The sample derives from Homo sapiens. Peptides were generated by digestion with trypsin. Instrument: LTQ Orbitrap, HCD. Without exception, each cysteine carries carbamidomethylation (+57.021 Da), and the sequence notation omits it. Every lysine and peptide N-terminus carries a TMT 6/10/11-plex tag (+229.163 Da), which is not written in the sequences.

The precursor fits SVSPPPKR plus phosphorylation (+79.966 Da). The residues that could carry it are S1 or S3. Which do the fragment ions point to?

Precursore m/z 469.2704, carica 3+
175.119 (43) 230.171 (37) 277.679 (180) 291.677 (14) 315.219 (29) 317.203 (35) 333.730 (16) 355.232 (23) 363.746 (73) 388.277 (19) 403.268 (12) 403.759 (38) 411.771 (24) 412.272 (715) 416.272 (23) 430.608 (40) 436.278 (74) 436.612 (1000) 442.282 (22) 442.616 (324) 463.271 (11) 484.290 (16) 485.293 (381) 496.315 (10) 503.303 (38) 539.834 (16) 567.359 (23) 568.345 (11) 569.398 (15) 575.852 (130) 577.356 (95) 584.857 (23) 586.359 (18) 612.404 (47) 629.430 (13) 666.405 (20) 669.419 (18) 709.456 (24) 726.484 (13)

Agreement with b1 at 317.203 and b2 at 416.272 is found for S3 but not for S1. The modification is assigned to S3: SVS(ph)PPPKR.

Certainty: firm, 99%
Ion assignments: 175.119 -> y1 | 230.171 -> cleaved tag | 315.219 -> y3^2 | 317.203 -> b1 | 355.232 -> y4-17^2 | 363.746 -> y4^2 | 388.277 -> a2 | 403.759 -> y5-17^2 | 412.272 -> y5^2 | 416.272 -> b2 | 436.612 -> precursor-98^3 | 463.271 -> precursor-18^3 | 485.293 -> b3-98 | 496.315 -> y7-98^2 | 567.359 -> b7-98^2 | 612.404 -> y3-17 | 629.430 -> y3 | 709.456 -> y4-17 | 726.484 -> y4